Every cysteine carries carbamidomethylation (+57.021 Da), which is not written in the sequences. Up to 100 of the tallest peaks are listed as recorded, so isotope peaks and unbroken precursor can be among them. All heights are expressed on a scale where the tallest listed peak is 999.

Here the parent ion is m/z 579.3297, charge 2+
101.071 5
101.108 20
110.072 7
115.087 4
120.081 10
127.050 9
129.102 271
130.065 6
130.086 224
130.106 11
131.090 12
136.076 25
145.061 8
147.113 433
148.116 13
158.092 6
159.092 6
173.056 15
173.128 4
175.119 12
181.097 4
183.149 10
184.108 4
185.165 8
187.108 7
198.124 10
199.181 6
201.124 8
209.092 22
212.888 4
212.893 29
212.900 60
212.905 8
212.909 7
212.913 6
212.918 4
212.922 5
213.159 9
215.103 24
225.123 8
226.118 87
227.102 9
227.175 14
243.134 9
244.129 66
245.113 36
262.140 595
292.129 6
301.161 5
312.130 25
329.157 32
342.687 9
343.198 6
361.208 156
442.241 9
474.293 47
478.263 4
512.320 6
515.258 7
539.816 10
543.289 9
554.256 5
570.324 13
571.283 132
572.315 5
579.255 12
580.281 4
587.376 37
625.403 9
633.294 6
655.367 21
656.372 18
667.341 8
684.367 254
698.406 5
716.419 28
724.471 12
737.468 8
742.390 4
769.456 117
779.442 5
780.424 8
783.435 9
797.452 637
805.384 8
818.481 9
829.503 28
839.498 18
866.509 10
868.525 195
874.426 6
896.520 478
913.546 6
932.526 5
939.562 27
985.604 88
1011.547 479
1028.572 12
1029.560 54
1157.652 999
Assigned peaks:
147.113	y1
262.140	y2
361.208	y3
474.293	y4
587.376	y5
716.419	y6
829.503	y7
985.604	y8
173.056	b2
329.157	b3
442.241	b4
571.283	b5
684.367	b6
342.687	b6^2
797.452	b7
896.520	b8
1011.547	b9
129.102	y1-H2O
130.086	y1-NH3
244.129	y2-H2O
245.113	y2-NH3
343.198	y3-H2O
698.406	y6-H2O
312.130	b3-NH3
554.256	b5-NH3
667.341	b6-NH3
779.442	b7-H2O
780.424	b7-NH3
145.061	a2
301.161	a3
543.289	a5
656.372	a6
769.456	a7
868.525	a8
570.324	precursor-H2O^2
1157.652	precursor
185.165	internal LV-CO
187.108	internal VD-CO
199.181	internal LL-CO
213.159	internal LV
215.103	internal VD
225.123	internal IE-H2O
227.175	internal LL
243.134	internal IE
512.320	internal RIEL
101.108	Imm-K
130.106	y1-H2O+i
131.090	y1-NH3+i
148.116	y1+i
Peptide: GDRIELLVDK
Match probability: 98%
PTMs: none
Elemental formula: C50H88N14O17
Monoisotopic mass: 1156.6452 Da
Mass error: -0.3 ppm
Bond coverage: 8 of 9
Measured neutral mass: 1156.645 Da

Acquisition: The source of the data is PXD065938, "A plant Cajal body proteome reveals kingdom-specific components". Biological source: Nicotiana benthamiana. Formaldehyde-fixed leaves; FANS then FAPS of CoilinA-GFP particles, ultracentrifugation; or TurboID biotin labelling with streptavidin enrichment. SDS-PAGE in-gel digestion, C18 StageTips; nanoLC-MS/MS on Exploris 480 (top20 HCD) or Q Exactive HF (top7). Experimental condition: material: leaf; extract: streptavidin-enriched biotinylated proteins; treatment: biotin labelling; method: Q Exactive HF, top7; pooled peak list. Proteolysis was carried out with trypsin. Note that fragments of known charge are reported as if singly charged.